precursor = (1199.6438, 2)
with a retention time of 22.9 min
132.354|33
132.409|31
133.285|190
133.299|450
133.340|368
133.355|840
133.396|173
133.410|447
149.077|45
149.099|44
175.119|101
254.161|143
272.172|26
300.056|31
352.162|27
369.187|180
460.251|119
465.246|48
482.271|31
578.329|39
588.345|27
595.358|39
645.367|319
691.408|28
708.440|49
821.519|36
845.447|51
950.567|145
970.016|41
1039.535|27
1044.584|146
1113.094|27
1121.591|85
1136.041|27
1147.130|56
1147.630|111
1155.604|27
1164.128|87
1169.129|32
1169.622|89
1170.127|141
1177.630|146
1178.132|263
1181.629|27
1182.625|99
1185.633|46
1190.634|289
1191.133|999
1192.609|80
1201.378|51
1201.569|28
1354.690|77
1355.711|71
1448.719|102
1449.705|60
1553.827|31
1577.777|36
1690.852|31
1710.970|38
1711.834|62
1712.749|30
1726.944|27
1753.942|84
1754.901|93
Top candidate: PRDIIILEC(pam)TEAKAEGKPTSR
ID confidence: moderate, 70%
Measured neutral mass: 2397.273 Da
Marked peaks: 175.12 [y1]; 460.25 [y4]; 588.35 [y5]; 645.37 [y6]; 845.45 [y8]; 1044.58 [y10]; 1448.72 [y13]; 1577.78 [y14]; 1690.85 [y15]; 254.16 [b2]; 369.19 [b3]; 482.27 [b4]; 595.36 [b5]; 708.44 [b6]; 821.52 [b7]; 950.57 [b8]; 1354.69 [b11]; 1553.83 [b13]; 970.02 [b17(2+)]; 1155.60 [y11-H2O]; 352.16 [b3-NH3]; 465.25 [b4-NH3]; 578.33 [b5-NH3]; 691.41 [b6-NH3]; 1190.63 [precursor-H2O(2+)]; 1191.13 [precursor-NH3(2+)]

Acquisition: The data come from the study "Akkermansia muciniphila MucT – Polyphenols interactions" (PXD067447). Sample: Akkermansia muciniphila ATCC BAA-835. Protease used: trypsin. Mass spectrometer Orbitrap Exploris 480, fragmentation HCD.